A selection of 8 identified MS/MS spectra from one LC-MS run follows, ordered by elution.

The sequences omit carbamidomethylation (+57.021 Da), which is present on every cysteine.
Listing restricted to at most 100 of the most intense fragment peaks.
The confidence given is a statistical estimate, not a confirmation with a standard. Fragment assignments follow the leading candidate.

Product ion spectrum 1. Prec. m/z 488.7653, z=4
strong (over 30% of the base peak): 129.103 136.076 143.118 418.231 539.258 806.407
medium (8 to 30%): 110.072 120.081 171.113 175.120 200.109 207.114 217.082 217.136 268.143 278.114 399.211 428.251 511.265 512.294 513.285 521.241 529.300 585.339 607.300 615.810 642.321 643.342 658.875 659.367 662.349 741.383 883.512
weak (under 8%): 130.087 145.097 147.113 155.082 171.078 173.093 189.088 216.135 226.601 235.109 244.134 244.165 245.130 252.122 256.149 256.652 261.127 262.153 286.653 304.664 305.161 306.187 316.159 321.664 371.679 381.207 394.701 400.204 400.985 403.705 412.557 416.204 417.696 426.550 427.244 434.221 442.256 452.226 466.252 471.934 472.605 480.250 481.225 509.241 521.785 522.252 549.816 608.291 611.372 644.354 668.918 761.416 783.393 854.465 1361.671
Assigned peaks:
120.081: Imm-F
129.103: y1-H2O
130.087: y1-NH3
147.113: y1
244.165: y2
256.149: y4-H2O^2
261.127: b5-H2O^2
268.143: b2
434.221: b4-H2O
442.256: y7^2
452.226: b4
471.934: y12^3
511.265: a5
521.241: b5-H2O
529.300: y4
539.258: b5
549.816: y9^2
585.339: y10^2
658.875: y11^2
783.393: b7
883.512: y7
Matches:
#1 [-17.0265]-QRPSSPFASKPKEERPK, probability 0.99
Mass error: +2.3 ppm

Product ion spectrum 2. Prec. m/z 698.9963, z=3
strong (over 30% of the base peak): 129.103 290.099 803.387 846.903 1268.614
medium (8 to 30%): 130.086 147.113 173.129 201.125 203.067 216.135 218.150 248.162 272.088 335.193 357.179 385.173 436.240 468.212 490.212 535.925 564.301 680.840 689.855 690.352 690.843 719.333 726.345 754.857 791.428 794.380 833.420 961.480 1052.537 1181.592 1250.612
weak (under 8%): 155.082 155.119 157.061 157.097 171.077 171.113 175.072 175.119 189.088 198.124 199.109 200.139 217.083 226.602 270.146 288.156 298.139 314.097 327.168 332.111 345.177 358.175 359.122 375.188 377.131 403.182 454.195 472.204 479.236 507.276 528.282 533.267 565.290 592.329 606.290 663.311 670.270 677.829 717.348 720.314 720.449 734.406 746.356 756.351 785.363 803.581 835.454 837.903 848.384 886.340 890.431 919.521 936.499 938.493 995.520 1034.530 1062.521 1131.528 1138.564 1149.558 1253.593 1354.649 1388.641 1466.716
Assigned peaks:
129.103: y1-H2O
130.086: y1-NH3
147.113: y1
155.082: PG internal
171.077: ST-H2O internal
171.113: VA internal
175.072: a2
189.088: ST internal
198.124: KS-H2O internal
199.109: PT internal
200.139: y2-H2O
201.125: y2-NH3
203.067: b2
216.135: KS internal
217.083: TD internal
218.150: y2
272.088: b3-H2O
288.156: y6-NH3^2
290.099: b3
314.097: DTD-H2O internal
327.168: TDK-H2O internal
332.111: DTD internal
345.177: TDK internal
375.188: a4
385.173: b4-H2O
403.182: b4
468.212: PGPTD internal
472.204: b5-H2O
490.212: b5
592.329: y6
677.829: y13^2
717.348: y14-H2O^2
726.345: y14^2
746.356: y15-NH3^2
754.857: y15^2
794.380: y16-H2O^2
803.387: y16^2
835.454: y8
837.903: y17-H2O^2
846.903: y17^2
936.499: y9
1138.564: y11
1253.593: y12
1354.649: y13
Matches:
#1 SDSLSPGPTDSDTDKSSTVAK, probability 0.99
Mass error: +3.3 ppm

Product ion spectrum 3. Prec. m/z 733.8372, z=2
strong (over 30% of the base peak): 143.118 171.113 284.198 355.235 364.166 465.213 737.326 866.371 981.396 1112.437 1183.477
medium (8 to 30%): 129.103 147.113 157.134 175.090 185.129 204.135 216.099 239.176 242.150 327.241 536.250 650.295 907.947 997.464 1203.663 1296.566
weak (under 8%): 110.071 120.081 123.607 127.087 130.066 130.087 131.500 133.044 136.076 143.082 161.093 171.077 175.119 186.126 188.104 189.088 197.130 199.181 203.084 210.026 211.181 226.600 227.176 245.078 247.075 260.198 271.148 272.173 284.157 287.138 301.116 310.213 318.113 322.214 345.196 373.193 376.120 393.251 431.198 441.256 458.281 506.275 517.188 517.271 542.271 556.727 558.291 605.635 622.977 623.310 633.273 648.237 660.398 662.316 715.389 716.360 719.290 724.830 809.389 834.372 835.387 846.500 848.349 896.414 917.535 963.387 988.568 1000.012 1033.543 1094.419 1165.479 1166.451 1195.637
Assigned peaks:
129.103: y1-H2O
130.087: y1-NH3
133.044: Imm-C(cam)
143.118: a2
147.113: y1
157.134: LA-CO internal
171.113: b2
175.090: AM-CO internal
185.129: LA internal
199.181: IL-CO internal
203.084: AM internal
204.135: y2
227.176: IL internal
245.078: DE internal
247.075: MD internal
284.198: b3
287.138: NAT internal
318.113: AMD internal
327.241: a4
355.235: b4
364.166: y3
376.120: MDE internal
431.198: LAMD internal
465.213: y4
536.250: y5
556.727: y10^2
633.273: y6-NH3
650.295: y6
724.830: p-H2O^2
737.326: y7
866.371: y8
963.387: y9-H2O
981.396: y9
1094.419: y10-H2O
1112.437: y10
1166.451: y11-NH3
1183.477: y11
1296.566: y12
Matches:
#1 GILAMDESNATCGK, probability 0.99
Mass error: +3.9 ppm

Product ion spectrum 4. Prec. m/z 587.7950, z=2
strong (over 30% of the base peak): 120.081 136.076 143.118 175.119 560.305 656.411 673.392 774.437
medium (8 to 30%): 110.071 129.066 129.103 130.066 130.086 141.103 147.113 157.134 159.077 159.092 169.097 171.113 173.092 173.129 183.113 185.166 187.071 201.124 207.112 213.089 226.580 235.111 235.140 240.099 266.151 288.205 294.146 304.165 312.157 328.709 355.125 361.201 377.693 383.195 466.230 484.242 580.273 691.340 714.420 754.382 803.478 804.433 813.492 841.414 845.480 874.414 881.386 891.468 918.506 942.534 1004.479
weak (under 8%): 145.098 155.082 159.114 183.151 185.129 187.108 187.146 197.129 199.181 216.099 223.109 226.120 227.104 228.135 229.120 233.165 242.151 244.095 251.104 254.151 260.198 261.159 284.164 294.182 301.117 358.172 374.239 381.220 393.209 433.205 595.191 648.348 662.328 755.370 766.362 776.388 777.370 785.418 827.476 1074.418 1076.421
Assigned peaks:
120.081: Imm-F
129.103: y1-H2O
130.086: y1-NH3
136.076: Imm-Y
143.118: a2
147.113: y1
171.113: b2
294.182: y2
377.693: y6^2
381.220: y3
754.382: y6
841.414: y7
1004.479: y8
Matches:
#1 AVYSPFESFK, probability 0.99
Mass error: +4.1 ppm

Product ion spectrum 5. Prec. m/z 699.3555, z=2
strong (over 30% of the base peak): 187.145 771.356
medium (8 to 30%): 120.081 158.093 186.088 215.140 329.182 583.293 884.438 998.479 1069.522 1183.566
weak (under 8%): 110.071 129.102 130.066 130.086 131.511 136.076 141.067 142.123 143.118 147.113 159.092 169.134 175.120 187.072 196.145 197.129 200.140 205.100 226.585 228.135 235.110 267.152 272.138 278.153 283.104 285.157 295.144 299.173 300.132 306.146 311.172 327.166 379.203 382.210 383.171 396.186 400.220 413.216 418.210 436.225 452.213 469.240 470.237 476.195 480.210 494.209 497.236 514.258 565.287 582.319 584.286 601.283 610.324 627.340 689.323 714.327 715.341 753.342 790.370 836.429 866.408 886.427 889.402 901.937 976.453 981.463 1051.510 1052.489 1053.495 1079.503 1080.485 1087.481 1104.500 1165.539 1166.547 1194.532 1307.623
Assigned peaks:
120.081: Imm-F
129.102: y1-H2O
130.086: y1-NH3
147.113: y1
158.093: NA-CO internal
186.088: NA internal
187.145: a2
197.129: b2-H2O
200.140: IN-CO internal
205.100: FG internal
215.140: b2
228.135: IN internal
278.153: y2
285.157: NIG internal
299.173: INA internal
300.132: NAN internal
306.146: FGT internal
311.172: b3-H2O
329.182: b3
379.203: y3
382.210: b4-H2O
400.220: b4
413.216: INAN internal
418.210: y4-H2O
436.225: y4
497.236: b5-NH3
514.258: b5
565.287: y5-H2O
583.293: y5
610.324: b6-NH3
627.340: b6
714.327: y6
753.342: y7-H2O
771.356: y7
884.438: y8
981.463: y9-NH3
998.479: y9
1051.510: y10-H2O
1052.489: y10-NH3
1053.495: y10-NH3 iso1
1069.522: y10
1165.539: y11-H2O
1166.547: y11-NH3
1183.566: y11
Matches:
#1 TINANIGMFGTMK, probability 0.99
Mass error: +8.7 ppm

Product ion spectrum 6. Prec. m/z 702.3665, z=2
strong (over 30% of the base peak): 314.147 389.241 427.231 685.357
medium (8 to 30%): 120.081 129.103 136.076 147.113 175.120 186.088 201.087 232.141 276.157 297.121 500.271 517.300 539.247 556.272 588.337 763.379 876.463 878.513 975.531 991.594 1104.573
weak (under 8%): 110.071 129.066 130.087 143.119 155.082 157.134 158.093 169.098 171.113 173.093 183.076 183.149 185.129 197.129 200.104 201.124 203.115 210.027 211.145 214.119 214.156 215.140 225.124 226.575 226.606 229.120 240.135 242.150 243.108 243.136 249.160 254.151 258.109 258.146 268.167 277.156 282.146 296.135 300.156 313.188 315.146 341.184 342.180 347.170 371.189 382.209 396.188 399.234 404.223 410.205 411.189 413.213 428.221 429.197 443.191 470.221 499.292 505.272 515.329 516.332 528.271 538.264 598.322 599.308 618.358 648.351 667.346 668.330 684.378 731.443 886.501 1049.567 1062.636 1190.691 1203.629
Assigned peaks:
158.093: y1-NH3
173.093: a2
175.120: y1
183.076: b2-H2O
201.087: b2
282.146: b3-H2O
300.156: b3
411.189: b4-H2O
429.197: b4
500.271: a5
528.271: b5
648.351: y5
763.379: y6
876.463: y7
975.531: y8
1104.573: y9
Matches:
#1 EAVEVLDQMITR, probability 0.90
Mass error: +4.2 ppm
Likely co-fragmented peptide: VNQAIFLLTTGAR (2+), giving b2 214.119, b3 342.180, y4 404.223, b4 413.213, y5 505.272, y6 618.358, y7 731.443, y8 878.513, y9 991.594, y10 1062.636, y11 1190.691

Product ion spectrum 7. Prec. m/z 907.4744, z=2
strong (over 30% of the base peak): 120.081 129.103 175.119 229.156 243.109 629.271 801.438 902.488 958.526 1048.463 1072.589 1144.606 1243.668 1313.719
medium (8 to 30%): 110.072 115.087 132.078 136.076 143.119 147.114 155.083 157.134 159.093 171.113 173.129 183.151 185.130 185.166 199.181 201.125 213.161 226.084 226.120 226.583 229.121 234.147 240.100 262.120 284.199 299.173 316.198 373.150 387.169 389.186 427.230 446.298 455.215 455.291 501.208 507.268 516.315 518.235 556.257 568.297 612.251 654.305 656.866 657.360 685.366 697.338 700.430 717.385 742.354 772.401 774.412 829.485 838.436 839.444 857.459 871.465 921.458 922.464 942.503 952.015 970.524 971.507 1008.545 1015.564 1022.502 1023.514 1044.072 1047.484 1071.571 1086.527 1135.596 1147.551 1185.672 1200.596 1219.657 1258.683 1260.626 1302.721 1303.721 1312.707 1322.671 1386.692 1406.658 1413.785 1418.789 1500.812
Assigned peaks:
120.081: Imm-F
129.103: y1-H2O
147.114: y1
234.147: y2
240.100: b2
284.199: IGL internal
387.169: b3
446.298: y4
455.215: PEEV internal
501.208: b4
518.235: QFNQ internal
568.297: PEEVI internal
612.251: b5-NH3
629.271: b5
657.360: y12^2
742.354: b6
801.438: y7
902.488: y8
1015.564: y9
1072.589: y10
1185.672: y11
1313.719: y12
Matches:
#1 [-17.0265]-QQFNQIGLTPEEVISK, probability 0.99
Mass error: +4.7 ppm
Likely co-fragmented peptide: LANQWLTM[+15.9949]ALM[+15.9949]GGFAR (2+), giving y1 175.119, b2 185.130, b3 299.173, b4 427.230, y5 507.268, y6 654.305

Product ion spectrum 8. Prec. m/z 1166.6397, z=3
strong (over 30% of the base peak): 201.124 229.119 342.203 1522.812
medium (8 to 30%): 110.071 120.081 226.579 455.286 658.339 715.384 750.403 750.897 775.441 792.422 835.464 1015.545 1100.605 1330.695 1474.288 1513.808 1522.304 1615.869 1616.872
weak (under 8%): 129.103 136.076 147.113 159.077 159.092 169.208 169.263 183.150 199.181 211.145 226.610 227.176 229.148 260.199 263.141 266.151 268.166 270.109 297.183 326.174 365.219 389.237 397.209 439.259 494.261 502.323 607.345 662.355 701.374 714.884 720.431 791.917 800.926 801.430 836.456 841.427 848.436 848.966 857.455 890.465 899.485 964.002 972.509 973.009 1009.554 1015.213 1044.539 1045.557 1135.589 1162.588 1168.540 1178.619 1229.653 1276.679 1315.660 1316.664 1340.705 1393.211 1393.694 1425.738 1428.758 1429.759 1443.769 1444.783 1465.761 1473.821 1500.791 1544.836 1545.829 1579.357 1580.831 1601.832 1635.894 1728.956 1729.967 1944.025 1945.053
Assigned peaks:
110.071: Imm-H
129.103: y1-H2O
147.113: y1
183.150: LP-CO internal
199.181: II-CO internal
201.124: a2
211.145: LP internal
227.176: II internal
229.119: b2
260.199: y2
266.151: PPA internal
268.166: PAV internal
326.174: PID internal
342.203: b3
365.219: PPAV internal
389.237: y3
397.209: PAVE internal
439.259: PIDL internal
455.286: b4
494.261: PPAVE internal
502.323: y4
607.345: PPAVEI internal
662.355: y5
720.431: b7
775.441: y6
890.465: y7
1100.605: y9
1162.588: y20^2
1229.653: y10
1330.695: y11
1443.769: y12
1444.783: y12 iso1
1513.808: y27-NH3^2
1522.304: y27^2
1544.836: y13
1545.829: y13 iso1
1615.869: y14
1616.872: y14 iso1
1728.956: y15
1729.967: y15 iso1
Matches:
#1 DIILPPAVEIIDNTQHIATLTEPIDLCIELK, probability 0.99
Mass error: +6.7 ppm

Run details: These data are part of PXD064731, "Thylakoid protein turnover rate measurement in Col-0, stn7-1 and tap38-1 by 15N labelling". Sample species: Arabidopsis thaliana. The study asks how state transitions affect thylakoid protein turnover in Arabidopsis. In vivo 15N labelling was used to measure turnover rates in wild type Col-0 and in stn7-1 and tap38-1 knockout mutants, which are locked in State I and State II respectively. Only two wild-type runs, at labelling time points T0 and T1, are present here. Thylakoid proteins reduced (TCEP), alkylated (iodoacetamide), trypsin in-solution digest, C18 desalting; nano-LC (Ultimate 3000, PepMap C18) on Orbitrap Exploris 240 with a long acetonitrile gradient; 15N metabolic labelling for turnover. The digesting enzyme was trypsin. Fragmentation: HCD; instrument: Orbitrap Exploris 240.